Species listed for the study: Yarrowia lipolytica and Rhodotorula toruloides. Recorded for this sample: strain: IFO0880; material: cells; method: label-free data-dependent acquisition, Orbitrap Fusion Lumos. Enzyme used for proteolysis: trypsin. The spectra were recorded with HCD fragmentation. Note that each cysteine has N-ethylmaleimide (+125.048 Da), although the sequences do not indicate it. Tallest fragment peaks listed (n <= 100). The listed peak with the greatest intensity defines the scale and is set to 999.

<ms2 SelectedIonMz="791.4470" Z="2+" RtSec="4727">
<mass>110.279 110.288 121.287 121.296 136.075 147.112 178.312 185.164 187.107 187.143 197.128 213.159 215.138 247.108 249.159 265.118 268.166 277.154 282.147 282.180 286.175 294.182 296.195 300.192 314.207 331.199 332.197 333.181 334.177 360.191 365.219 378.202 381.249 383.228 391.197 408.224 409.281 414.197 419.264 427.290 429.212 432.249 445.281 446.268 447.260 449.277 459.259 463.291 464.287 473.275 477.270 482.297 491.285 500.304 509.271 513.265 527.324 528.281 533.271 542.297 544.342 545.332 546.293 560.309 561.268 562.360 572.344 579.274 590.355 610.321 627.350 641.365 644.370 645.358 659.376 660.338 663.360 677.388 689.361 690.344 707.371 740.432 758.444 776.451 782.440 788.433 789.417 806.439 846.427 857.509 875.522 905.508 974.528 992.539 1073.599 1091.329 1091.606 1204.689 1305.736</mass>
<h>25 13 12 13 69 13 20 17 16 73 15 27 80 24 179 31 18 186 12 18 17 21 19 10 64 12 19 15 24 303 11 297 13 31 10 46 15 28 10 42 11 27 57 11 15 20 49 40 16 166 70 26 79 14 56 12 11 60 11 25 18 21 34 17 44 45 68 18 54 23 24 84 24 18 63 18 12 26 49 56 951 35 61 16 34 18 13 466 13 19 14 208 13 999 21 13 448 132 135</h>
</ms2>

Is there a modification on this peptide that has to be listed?
The answer is no.

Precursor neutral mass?
That works out to 1580.879 Da: (m/z − 1.00728) × 2.

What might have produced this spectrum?
LYTLVSVVPTTNFK
Probability correct: 99%

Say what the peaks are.
136.08 [imm Y], 147.11 [y1], 185.16 [int(LV-CO)], 187.11 [int(VS)], 187.14 [int(TL-CO)], 197.13 [int(VP)], 213.16 [int(LV)], 215.14 [int(TL)], 247.11 [int(YT-H2O)], 249.16 [a2], 265.12 [int(YT)], 268.17 [int(VSV-H2O)], 277.15 [b2], 282.18 [int(LVS-H2O)], 286.18 [int(VSV)], 294.18 [y2], 296.20 [int(VVP)], 300.19 [int(LVS)], 314.21 [int(TLV)], 360.19 [b3-H2O], 378.20 [b3], 383.23 [int(SVVP)], 391.20 [y3-NH3], 408.22 [y3], 414.20 [int(PTTN)], 463.29 [a4], 473.28 [b4-H2O], 477.27 [int(YTLV)], 491.29 [b4], 509.27 [y4], 561.27 [int(PTTNF)], 562.36 [a5], 572.34 [b5-H2O], 590.36 [b5], 610.32 [y5], 644.37 [y12-H2O++], 659.38 [b6-H2O], 677.39 [b6], 689.36 [y6-H2O], 690.34 [y6-NH3], 707.37 [y6], 758.44 [b7-H2O], 776.45 [b7], 782.44 [precursor-H2O++], 788.43 [y7-H2O], 789.42 [y7-NH3], 806.44 [y7], 857.51 [b8-H2O], 875.52 [b8], 905.51 [y8], 974.53 [y9-H2O], 992.54 [y9], 1073.60 [y10-H2O], 1091.61 [y10], 1204.69 [y11], 1305.74 [y12]

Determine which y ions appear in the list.
y1, y2, y3, y4, y5, y6, y7, y8, y9, y10, y11 and y12.

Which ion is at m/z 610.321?
m/z 610.321 is identified as y5, representing the last 5 residues (TTNFK), charge 1+.

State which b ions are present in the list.
b2, b3, b4, b5, b6, b7 and b8.